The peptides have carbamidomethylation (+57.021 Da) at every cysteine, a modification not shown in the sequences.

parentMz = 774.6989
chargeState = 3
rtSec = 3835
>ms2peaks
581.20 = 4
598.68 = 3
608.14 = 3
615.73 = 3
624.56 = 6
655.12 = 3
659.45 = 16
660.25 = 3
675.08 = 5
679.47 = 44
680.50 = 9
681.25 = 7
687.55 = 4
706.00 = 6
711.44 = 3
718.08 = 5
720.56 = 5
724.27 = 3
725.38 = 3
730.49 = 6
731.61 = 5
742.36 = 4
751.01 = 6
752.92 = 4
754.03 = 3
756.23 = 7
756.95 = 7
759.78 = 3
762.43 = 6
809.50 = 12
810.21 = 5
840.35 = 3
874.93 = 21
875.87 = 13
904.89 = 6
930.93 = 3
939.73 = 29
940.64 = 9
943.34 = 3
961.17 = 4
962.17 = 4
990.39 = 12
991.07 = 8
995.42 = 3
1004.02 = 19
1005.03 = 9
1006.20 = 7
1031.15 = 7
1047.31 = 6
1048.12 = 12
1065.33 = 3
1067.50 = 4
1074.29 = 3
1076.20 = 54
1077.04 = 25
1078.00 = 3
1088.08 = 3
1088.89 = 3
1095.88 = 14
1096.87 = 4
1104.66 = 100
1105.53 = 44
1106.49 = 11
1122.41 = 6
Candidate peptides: {"IGGSEEMAWLQICEPTEKDK selected as M+1": "90%"}
Modifications: only the fixed ones | Chemical formula: C99H157N25O35S2 | Calculated monoisotopic mass: 2320.0715 Da | Share of listed intensity explained: 35% | Stretches of unproven order: G3-S4, A8-K20
Ions assigned: 1104.66 y19 2+; 1076.20 y18 2+; 939.73 y15 2+; 874.93 y14 2+; 1004.02 y16 2+; 809.50 y13 2+

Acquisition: Digested with trypsin. Fragmentation: CID. Fragment masses are of low resolution, good to about 0.5 m/z.